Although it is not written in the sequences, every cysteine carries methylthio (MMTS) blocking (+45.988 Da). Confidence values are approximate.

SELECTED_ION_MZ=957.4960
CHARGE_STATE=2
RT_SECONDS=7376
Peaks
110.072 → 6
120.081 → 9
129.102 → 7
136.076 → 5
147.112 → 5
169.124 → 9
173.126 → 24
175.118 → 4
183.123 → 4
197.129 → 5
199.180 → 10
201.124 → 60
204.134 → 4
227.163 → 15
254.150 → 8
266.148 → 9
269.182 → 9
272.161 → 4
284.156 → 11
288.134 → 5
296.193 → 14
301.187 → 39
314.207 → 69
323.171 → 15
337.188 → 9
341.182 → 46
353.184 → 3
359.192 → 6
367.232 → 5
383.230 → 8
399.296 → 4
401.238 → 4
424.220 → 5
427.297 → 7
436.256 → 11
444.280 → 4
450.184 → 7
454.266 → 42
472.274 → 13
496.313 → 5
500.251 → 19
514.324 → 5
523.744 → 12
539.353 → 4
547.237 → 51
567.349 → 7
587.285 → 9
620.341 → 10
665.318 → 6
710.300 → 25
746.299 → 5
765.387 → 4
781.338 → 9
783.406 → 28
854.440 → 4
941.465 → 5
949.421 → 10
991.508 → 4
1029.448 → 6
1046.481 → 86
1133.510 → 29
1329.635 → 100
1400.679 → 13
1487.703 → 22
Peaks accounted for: 147.11: y1, 204.13: y2, 301.19: y3, 450.18: y4, 547.24: y5, 710.30: y6, 781.34: y7, 949.42: y9, 1046.48: y10, 523.74: y10++, 1133.51: y11, 1329.64: y13, 665.32: y13++, 1400.68: y14, 1487.70: y15, 201.12: b2, 314.21: b3, 427.30: b4, 514.32: b5, 129.10: y1-H2O, 1029.45: y10-NH3, 496.31: b5-H2O, 567.35: b6-H2O, 173.13: a2, 399.30: a4, 197.13: internal-PV, 254.15: internal-ISA-H2O, 266.15: internal-PPA, 272.16: internal-ISA, 337.19: internal-PPAA, 353.18: internal-SPPA, 500.25: internal-PPAAY, 136.08: imm(Y)
First choice: SLLISAPVSPPAAYPCPGK (confidence 99%)
Modified residues: only the fixed ones
Intensity explained: 67%
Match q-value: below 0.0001
Protein's organism: Gallus gallus
Order taken from the database: S1-L2, P7-V8, P11-A12

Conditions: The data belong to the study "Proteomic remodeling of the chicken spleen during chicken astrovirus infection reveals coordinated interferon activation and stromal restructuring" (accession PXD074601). The sample material stems from Gallus gallus. Spleen homogenized in SDS buffer, FASP digestion with trypsin/LysC after TCEP reduction and MMTS alkylation; nanoAcquity UPLC RP-18 160 min gradient, Q Exactive, data-dependent top-12 MS/MS, label-free quantification. Protein digestion was performed with trypsin. MS/MS acquired on Q Exactive.